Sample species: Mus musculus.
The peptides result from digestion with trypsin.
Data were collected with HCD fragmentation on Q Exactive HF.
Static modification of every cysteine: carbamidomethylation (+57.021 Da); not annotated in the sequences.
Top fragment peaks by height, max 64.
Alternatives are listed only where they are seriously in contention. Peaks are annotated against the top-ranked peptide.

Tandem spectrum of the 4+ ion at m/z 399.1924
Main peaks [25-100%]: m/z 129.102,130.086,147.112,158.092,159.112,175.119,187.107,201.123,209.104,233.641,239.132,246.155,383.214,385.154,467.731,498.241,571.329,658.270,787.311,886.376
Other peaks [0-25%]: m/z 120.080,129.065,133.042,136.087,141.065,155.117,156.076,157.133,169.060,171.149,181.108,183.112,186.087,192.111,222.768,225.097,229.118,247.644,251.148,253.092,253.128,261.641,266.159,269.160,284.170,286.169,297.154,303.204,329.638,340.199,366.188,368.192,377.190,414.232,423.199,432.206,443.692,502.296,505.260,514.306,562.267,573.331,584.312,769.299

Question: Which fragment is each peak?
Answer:
- y1 +R, 175.119
- y2 +A, 246.155
- y3 +H, 383.214
- y3++, 192.111
- y4 +D, 498.241
- y5 +C, 658.270
- y5++, 329.638
- y6 +E, 787.311
- y7 +V, 886.376
- y7++, 443.692
- b5++, 261.641
- y1-NH3, 158.092
- y3-NH3, 366.188
- y6-H2O, 769.299
- y6-H2O++, 385.154
- b2-NH3, 183.112
- b3-NH3, 297.154
- b4-NH3, 368.192
- b5-NH3++, 253.128
- imm(C(cam)), 133.042

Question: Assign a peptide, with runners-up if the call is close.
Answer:
* KANAHSVVECDHAR 99%

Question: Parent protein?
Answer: Kinesin-like protein KIF11 (Kif11, Q6P9P6), residues 33 to 46.

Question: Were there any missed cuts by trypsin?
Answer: 1, C-terminal to K1.

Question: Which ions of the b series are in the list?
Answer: b5.